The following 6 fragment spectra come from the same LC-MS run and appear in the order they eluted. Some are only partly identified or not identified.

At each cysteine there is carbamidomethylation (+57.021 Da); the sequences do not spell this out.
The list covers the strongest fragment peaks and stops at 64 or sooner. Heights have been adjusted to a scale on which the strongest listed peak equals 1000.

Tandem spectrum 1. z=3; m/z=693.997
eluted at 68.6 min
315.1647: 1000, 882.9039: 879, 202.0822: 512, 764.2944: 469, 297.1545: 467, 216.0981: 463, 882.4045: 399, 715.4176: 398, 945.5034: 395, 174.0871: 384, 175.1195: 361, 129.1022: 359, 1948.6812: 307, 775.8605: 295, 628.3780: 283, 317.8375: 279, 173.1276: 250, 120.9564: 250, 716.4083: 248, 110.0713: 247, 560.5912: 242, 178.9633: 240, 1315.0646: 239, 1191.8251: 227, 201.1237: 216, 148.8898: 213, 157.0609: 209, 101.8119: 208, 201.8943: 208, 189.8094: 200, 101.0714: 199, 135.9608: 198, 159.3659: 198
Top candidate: NSLSQVEDMETESPEVKR as its M+2 isotope [0.90]
Matched intensity: 48%
Annotation: 315.1647 b3, 882.9039 y15²⁺ M+1, 202.0822 b2, 297.1545 b3-H2O, 882.4045 y15²⁺, 715.4176 y6, 945.5034 y8, 174.0871 a2, 175.1195 y1, 628.3780 y5, 101.0714 imm. Q

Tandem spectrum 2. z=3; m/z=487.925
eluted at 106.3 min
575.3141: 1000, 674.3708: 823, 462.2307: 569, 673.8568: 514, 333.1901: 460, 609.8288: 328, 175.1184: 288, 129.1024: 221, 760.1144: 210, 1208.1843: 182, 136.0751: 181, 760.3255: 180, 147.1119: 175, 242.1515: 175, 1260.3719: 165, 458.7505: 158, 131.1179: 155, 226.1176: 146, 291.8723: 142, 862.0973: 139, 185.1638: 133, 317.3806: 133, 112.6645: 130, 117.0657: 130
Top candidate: GSVDDLTVVLESAR as its M+1 isotope [0.90]
Matched intensity: 38%
Annotation: 575.3141 y5, 462.2307 y4, 333.1901 y3, 175.1184 y1, 226.1176 b3-H2O, 117.0657 a2

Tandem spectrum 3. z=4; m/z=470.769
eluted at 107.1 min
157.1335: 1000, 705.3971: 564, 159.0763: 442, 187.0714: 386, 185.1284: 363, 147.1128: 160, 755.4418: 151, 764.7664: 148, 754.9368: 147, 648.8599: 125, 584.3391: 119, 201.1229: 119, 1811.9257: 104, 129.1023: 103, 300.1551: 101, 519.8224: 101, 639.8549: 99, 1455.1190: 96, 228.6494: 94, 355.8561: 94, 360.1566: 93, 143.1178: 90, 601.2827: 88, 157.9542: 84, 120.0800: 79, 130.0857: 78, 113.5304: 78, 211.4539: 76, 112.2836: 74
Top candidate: ALDAVLEEHLKEITGLK as its M+1 isotope [0.99]
Matched intensity: 77%
Annotation: 157.1335 a2, 705.3971 y12²⁺, 159.0763 internal TG, 187.0714 internal DA, 185.1284 b2, 147.1128 y1, 755.4418 y13²⁺ M+1, 754.9368 y13²⁺, 648.8599 y11²⁺, 584.3391 y10²⁺, 201.1229 y4-NH3²⁺, 129.1023 y1-H2O, 300.1551 b3, 519.8224 y9²⁺, 639.8549 y11-H2O²⁺, 130.0857 y1-NH3

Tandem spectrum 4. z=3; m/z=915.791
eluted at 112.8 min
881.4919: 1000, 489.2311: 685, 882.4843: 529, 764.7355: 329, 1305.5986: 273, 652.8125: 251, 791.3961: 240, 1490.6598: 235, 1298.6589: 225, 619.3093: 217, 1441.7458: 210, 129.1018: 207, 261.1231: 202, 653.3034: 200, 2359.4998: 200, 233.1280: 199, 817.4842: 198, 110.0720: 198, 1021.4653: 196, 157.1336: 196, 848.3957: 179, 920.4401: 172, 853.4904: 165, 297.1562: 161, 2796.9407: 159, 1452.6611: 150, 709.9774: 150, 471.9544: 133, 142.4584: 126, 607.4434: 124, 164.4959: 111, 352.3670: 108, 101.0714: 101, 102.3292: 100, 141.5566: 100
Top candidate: HLLSLM[Oxidation]GIPYLDAPSEAEASCAALAK as its M+1 isotope [0.60]
Annotation: 881.4919 b8, 489.2311 internal PYLD, 652.8125 y13²⁺, 791.3961 y8, 1490.6598 y15, 129.1018 y1-H2O, 817.4842 b8-CH4SO, 110.0720 imm. H, 920.4401 y9, 853.4904 a8

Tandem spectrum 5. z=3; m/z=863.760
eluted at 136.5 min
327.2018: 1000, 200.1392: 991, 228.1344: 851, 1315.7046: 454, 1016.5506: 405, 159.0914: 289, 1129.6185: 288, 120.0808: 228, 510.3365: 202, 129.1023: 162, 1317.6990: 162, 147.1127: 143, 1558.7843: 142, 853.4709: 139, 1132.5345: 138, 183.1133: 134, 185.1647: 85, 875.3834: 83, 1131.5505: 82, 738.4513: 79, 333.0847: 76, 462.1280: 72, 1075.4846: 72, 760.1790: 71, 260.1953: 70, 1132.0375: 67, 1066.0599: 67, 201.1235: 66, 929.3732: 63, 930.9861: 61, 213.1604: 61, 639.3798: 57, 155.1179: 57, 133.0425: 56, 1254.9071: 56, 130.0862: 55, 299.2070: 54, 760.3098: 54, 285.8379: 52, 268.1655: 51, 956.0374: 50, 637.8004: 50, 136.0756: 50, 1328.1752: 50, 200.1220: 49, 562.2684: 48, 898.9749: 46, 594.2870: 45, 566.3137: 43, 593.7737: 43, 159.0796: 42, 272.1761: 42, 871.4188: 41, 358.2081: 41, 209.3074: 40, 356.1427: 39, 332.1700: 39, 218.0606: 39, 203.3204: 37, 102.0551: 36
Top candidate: NLVLCGDEEGSVWIYDVEHLLK as its M+1 isotope [0.99]
Matched intensity: 71%
Annotation: 327.2018 b3, 200.1392 a2, 228.1344 b2, 1315.7046 y10, 1016.5506 y8, 159.0914 imm. W, 1129.6185 y9, 510.3365 y4, 129.1023 y1-H2O, 147.1127 y1, 853.4709 y7, 185.1647 internal LV-CO, 1131.5505 y19²⁺, 738.4513 y6, 333.0847 internal CGD, 462.1280 internal CGDE, 260.1953 y2, 213.1604 internal LV, 639.3798 y5, 133.0425 imm. C(cam), 130.0862 y1-NH3, 299.2070 a3, 136.0756 imm. Y, 218.0606 internal CG, 102.0551 imm. E

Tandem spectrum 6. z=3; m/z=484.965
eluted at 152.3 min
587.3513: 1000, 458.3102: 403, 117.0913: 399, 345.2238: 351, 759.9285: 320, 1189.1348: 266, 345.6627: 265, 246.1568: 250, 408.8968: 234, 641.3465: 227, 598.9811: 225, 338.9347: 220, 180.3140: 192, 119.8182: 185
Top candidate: VPVLETLIELVAR as its M+1 isotope [0.90]
Matched intensity: 44%
Annotation: 587.3513 y5, 458.3102 y4, 345.2238 y3, 246.1568 y2

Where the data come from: The analysed material came from Mus musculus. The proteins were cleaved with trypsin. Data were collected with HCD fragmentation on Orbitrap Fusion Lumos.